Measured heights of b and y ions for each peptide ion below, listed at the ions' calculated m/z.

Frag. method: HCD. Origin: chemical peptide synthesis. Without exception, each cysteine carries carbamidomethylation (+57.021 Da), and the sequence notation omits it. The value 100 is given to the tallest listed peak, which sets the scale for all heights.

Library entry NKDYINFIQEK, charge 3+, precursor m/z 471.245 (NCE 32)
<peaks>
521.235(100) b4
517.298(67) y4
404.214(52) y3
664.366(42) y5
358.172(33) b3
778.409(33) y6
276.155(24) y2
634.320(22) b5
147.113(20) y1
243.145(19) b2
748.362(9) b6
259.153(4) y4++
332.687(3) y5++
895.431(3) b7
448.219(2) b7++
</peaks>

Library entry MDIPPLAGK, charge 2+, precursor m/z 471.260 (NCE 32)
<peaks>
582.361(100) y6
247.075(45) b2
485.308(17) y5
291.684(12) y6++
695.445(10) y7
810.472(8) y8
275.171(4) y3
360.159(4) b3
204.134(2) y2
388.255(2) y4
147.113(1) y1
</peaks>

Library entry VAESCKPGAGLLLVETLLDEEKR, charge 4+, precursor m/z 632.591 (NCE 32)
<peaks>
927.023(100) y17++
171.113(88) b2
789.410(86) y6
1132.584(72) y9
676.326(61) y5
1003.542(53) y8
810.097(47) y22+++
1231.653(45) y10
616.330(38) y10++
902.494(37) y7
786.418(35) y21+++
561.299(29) y4
672.872(28) y11++
303.214(25) y2
743.403(23) y20+++
566.796(22) y9++
502.275(19) y8++
1344.737(17) y11
175.119(16) y1
729.414(15) y12++
900.424(14) b9
1114.601(13) y20++
395.209(11) y6++
451.751(11) y7++
592.311(11) b12++
648.853(11) b13++
991.070(9) y18++
1070.530(9) b11
300.155(8) b3
432.257(8) y3
450.716(7) b9++
714.393(6) y19+++
814.467(6) y14++
878.496(6) y16++
957.446(6) b10
661.049(5) y18+++
1296.698(5) b13
1457.821(5) y12
338.667(3) y5++
535.769(3) b11++
618.351(3) y17+++
675.313(3) b6
785.956(3) y13++
1183.614(3) b12
281.153(2) y4++
479.227(2) b10++
547.218(2) b5
1071.085(2) y19++
1214.641(2) y22++
387.187(1) b4
</peaks>

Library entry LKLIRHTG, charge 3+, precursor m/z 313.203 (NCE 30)
<peaks>
583.331(100) y5
696.415(88) y6
470.247(33) y4
177.087(31) y2
412.759(27) y7++
348.711(26) y6++
314.146(16) y3
242.186(7) b2
292.169(5) y5++
381.261(5) b6++
355.270(4) b3
</peaks>

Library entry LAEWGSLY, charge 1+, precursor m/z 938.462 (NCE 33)
<peaks>
314.171(100) b3
185.128(67) b2
557.272(33) b5
625.298(31) y5
500.250(23) b4
644.304(22) b6
295.165(20) y2
757.388(10) b7
182.081(7) y1
754.341(5) y6
</peaks>

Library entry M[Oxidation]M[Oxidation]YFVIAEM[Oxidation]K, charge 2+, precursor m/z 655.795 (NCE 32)
<peaks>
295.078(100) b2
494.228(70) y4
294.148(64) y2
607.312(63) y5
853.449(50) y7
706.380(47) y6
1016.512(47) y8
458.141(34) b3
605.210(24) b4
423.191(20) y3
704.278(19) b5
147.113(12) y1
817.362(8) b6
582.277(4) y9++
888.399(4) b7
1163.547(4) y9
</peaks>

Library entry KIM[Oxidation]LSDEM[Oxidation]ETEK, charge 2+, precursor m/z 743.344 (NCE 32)
<peaks>
984.383(100) y8
1097.467(91) y9
377.203(78) y3
147.113(69) y1
1244.502(62) y10
242.186(47) b2
704.365(44) b6
276.155(41) y2
782.324(37) y6
897.351(34) y7
389.222(31) b3
506.246(28) y4
1357.586(28) y11
653.281(25) y5
502.306(22) b4
1109.485(19) b9
980.443(16) b8
1339.576(16) b11
622.755(12) y10++
490.725(9) b8++
1210.533(9) b10
605.770(6) b10++
</peaks>

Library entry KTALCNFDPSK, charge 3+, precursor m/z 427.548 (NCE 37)
<peaks>
331.198(100) y3
234.145(41) y2
301.187(23) b3
414.271(22) b4
147.113(21) y1
446.225(11) y4
230.150(5) b2
593.293(5) y5
166.102(4) y3++
574.302(4) b5
688.345(3) b6
707.336(3) y6
</peaks>